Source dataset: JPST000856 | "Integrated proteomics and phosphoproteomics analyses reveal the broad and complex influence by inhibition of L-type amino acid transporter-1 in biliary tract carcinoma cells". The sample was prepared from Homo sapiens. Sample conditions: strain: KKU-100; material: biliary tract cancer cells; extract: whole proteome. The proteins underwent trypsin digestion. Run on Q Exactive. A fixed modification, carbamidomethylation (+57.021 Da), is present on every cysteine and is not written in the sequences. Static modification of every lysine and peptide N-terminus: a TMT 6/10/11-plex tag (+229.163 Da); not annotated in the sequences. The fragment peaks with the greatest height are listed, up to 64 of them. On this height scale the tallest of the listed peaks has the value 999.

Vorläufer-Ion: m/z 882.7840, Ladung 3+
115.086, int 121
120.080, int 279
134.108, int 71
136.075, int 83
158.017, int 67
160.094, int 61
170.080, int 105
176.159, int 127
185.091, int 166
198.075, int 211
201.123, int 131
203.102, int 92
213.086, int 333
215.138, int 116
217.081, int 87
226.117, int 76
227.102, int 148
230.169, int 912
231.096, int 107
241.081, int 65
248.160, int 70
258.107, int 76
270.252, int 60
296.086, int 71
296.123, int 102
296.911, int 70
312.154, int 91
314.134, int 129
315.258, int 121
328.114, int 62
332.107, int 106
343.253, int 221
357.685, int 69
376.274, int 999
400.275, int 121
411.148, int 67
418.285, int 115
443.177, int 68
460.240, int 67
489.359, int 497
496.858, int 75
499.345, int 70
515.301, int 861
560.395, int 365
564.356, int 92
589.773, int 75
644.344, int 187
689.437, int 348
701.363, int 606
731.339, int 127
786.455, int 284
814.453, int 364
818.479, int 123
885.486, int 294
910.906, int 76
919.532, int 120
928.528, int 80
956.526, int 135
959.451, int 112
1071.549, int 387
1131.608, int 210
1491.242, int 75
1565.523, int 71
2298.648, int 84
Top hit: IGN[Deamidated]EGLAADLTDDPDTEEALK, probability 0.99
Modified residues: deamidation on N3; Elemental formula: C107[13C]8H186N24[15N]2O44; Precursor mass error: -0.9 ppm; Share of listed intensity explained: 74%; Observed mass: 2645.330 Da; Residues whose order the peaks leave open: L10-D13, P14-D15
Explained peaks:
y1 +K: 376.274
y2 +L: 489.359
y3 +A: 560.395
y4 +E: 689.437
y5 +E: 818.479
y6 +T: 919.532
y8 +PD: 1131.608
b1 +I: 343.253
b2 +G: 400.275
b3 +N[Deamidated]: 515.301
b4 +E: 644.344
b5 +G: 701.363
b6 +L: 814.453
b7 +A: 885.486
b8 +A: 956.526
b9 +D: 1071.549
a1: 315.258
a6: 786.455
a8: 928.528
int. DP-28: 185.091
int. TE-28: 203.102
int. DP: 213.086
int. LT: 215.138
int. TD: 217.081
int. TE: 231.096
int. AAD: 258.107
int. PDT-18: 296.123
int. PDT: 314.134
int. DDP: 328.114
int. TDD: 332.107
int. PDTE: 443.177
tag ion: 230.169